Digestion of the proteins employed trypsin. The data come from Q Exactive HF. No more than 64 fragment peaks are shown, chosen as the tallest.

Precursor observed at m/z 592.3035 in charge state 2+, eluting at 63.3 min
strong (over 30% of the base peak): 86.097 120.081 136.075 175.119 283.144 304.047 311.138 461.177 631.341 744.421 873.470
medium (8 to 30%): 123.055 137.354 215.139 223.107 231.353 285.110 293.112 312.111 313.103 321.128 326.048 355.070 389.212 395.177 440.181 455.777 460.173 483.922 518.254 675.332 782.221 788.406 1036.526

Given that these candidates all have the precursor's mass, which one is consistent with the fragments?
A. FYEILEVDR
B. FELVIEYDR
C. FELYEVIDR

Answer: A
Count the b and y ions that match: 9 for A, 2 for B and 3 for C.

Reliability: very high, 99%
Annotated peaks:
* 175.12 = y1
* 389.21 = y3
* 518.25 = y4
* 631.34 = y5
* 744.42 = y6
* 873.47 = y7
* 1036.53 = y8
* 311.14 = b2
* 440.18 = b3
* 283.14 = a2
* 293.11 = internal YE
* 86.10 = immonium L/I
* 120.08 = immonium F
* 136.08 = immonium Y